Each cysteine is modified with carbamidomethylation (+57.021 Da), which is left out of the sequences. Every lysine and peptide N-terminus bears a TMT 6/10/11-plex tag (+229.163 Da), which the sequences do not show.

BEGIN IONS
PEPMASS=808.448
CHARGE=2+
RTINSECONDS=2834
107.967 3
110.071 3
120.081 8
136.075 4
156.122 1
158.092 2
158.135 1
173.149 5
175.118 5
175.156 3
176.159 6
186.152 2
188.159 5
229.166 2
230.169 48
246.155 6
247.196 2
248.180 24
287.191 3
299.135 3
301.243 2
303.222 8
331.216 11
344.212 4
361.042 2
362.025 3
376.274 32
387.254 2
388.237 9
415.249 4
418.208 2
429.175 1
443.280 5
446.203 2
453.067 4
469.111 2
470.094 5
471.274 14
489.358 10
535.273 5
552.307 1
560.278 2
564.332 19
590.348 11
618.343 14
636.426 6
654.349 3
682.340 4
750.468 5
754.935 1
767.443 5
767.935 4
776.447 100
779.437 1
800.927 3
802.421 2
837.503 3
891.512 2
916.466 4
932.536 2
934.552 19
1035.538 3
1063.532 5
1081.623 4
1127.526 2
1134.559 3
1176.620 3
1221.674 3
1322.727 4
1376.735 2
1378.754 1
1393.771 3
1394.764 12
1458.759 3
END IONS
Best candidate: TGM[Oxidation]FPSNFIK
Assignment confidence: confident
Other possibilities: none
Modified residues: oxidation on M3
Matched intensity: 63%
Bonds covered: 9 of 9
Taxon: Mus musculus
Residues whose order the peaks leave open: none
Fragment ions: 120.081: imm. F | 230.169: intact tag | 299.135: int(PSN) | 303.222: a1 | 331.216: b1 | 376.274: y1 | 388.237: b2 | 446.203: int(FPSN) | 471.274: b3-CH4SO | 489.358: y2 | 535.273: b3 | 618.343: b4-CH4SO | 636.426: y3 | 654.349: a4 | 682.340: b4 | 750.468: y4 | 776.447: parent-CH4SO++ | 802.421: b6-CH4SO | 837.503: y5 | 916.466: b7-CH4SO | 934.552: y6 | 1063.532: b8-CH4SO | 1081.623: y7 | 1127.526: b8 | 1176.620: b9-CH4SO | 1221.674: y9-CH4SO

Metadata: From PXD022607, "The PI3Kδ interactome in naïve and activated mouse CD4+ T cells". The specimen is from Mus musculus. Sample details: material: CD4+ T cell blasts; extract: streptavidin affinity purification; mixed: p110δ-AviTag vs control pull-down, unstimulated vs TCR-stimulated. Enzyme used for proteolysis: trypsin. MS/MS on Q Exactive Plus, fragmentation by HCD.